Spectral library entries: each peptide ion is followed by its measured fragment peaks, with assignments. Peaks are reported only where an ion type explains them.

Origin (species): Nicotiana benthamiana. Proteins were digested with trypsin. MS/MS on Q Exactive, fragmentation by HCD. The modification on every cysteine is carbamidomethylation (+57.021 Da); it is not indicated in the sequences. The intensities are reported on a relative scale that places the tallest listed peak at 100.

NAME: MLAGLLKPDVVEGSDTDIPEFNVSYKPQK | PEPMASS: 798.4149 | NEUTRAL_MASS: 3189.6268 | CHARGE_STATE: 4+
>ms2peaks
> {183.149, 8} [internal IP-CO]
> {199.106, 5} [internal PE-CO]
> {201.123, 7} [internal VE-CO]
> {211.143, 6} [internal IP]
> {217.080, 4} [internal DT]
> {217.136, 75} [a2]
> {226.117, 5} [internal PQ]
> {227.102, 12} [internal PE]
> {229.117, 5} [internal VE]
> {242.149, 13} [y4-NH3++]
> {245.131, 28} [b2]
> {312.153, 5} [internal PDV]
> {316.169, 8} [b3]
> {332.106, 6} [internal DTD]
> {355.233, 9} [internal LAGL]
> {372.223, 22} [y3]
> {374.167, 4} [internal PEF]
> {419.139, 5} [internal SDTD]
> {458.276, 6} [a5]
> {486.275, 8} [b5]
> {500.322, 7} [y4]
> {587.279, 7} [internal PEFNV]
> {599.355, 7} [b6]
> {668.847, 60} [y11++]
> {725.390, 11} [y12++]
> {750.414, 24} [y6]
> {782.895, 5} [y13++]
> {833.426, 5} [y14++]
> {833.923, 7} [y14++ M+1]
> {849.485, 8} [y7]
> {939.519, 6} [b9]
> {962.969, 10} [y17++]
> {1018.481, 4} [y18-H2O++]
> {1027.484, 7} [y18++]
> {1038.607, 24} [b10]
> {1110.592, 12} [y9]
> {1137.674, 9} [b11]
> {1232.606, 10} [y22++]
> {1239.633, 7} [y10]
> {1319.656, 5} [y11-NH3]
> {1336.687, 100} [y11]
> {1449.752, 6} [y12]
> {1564.785, 4} [y13]
//
Probability: 99%

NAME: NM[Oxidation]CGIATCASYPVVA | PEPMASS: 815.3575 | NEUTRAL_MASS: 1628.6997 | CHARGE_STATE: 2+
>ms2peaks
> {189.123, 53} [y2]
> {242.149, 11} [internal GIA]
> {262.084, 16} [b2]
> {296.197, 65} [internal PVV]
> {360.191, 9} [internal YPV]
> {385.244, 100} [y4]
> {422.112, 11} [b3]
> {479.135, 9} [b4]
> {548.308, 15} [y5]
> {564.226, 20} [a5]
> {575.189, 9} [b5-NH3]
> {592.223, 46} [b5]
> {663.259, 29} [b6]
> {746.292, 13} [b7-H2O]
> {747.283, 9} [b7-NH3]
> {764.310, 25} [b7]
> {977.359, 13} [b9-H2O]
> {1064.390, 82} [b10-H2O]
> {1082.402, 22} [b10]
> {1227.467, 28} [b11-H2O]
> {1245.463, 25} [b11]
//
Probability: 99%